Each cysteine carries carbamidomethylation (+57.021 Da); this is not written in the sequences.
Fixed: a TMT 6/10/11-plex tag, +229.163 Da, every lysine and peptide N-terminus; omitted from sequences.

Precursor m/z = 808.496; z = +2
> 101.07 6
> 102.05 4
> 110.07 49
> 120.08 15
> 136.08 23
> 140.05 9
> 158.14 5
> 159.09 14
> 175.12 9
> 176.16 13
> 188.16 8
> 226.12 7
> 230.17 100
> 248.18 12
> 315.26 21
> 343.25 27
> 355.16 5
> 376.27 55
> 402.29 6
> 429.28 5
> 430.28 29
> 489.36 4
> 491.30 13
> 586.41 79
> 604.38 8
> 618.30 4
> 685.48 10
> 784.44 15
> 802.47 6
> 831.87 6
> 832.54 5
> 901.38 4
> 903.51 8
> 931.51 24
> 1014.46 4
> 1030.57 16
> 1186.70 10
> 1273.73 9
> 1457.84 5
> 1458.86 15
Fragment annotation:
376.27: y1 +K
489.36: y2 +I
586.41: y3 +P
685.48: y4 +V
832.54: y5 +F
1186.70: y8 +PQE
1273.73: y9 +S
343.25: b1 +I
430.28: b2 +S
784.44: b5 +PQE
931.51: b6 +F
1030.57: b7 +V
315.26: a1
402.29: a2
903.51: a6
226.12: int. PQ
355.16: int. PQE
101.07: immonium Q
102.05: immonium E
120.08: immonium F
230.17: whole tag
Rank 1: ISPQEFVPIK
How sure: 99%
Formula: C71[13C]8H128N14[15N]2O19
Monoisotopic mass: 1614.9751 Da
Matched intensity: 68%
Bonds covered: 7 of 9
From protein: AAA+ ATPase domain-containing protein (NEMVEDRAFT_v1g175455, A7SXY8)
Position in protein: 98-107
Taxon: Nematostella vectensis
Observed mass: 1614.977 Da
Order not shown by the fragments: P3-E5

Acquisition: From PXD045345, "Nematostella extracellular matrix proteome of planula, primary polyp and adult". The origin of the sample is Nematostella vectensis. The study defines the extracellular matrix proteome (matrisome) of the sea anemone Nematostella vectensis and how it changes across life stages. Decellularized mesoglea from planula larvae (3 dpf), primary polyps (10 dpf) and adults was analysed in biological triplicates by TMT9plex quantitative proteomics with high pH fractionation. Conditions of this sample: material: decellularized mesoglea (extracellular matrix). The digesting enzyme was trypsin. Note that the instrument was Q Exactive.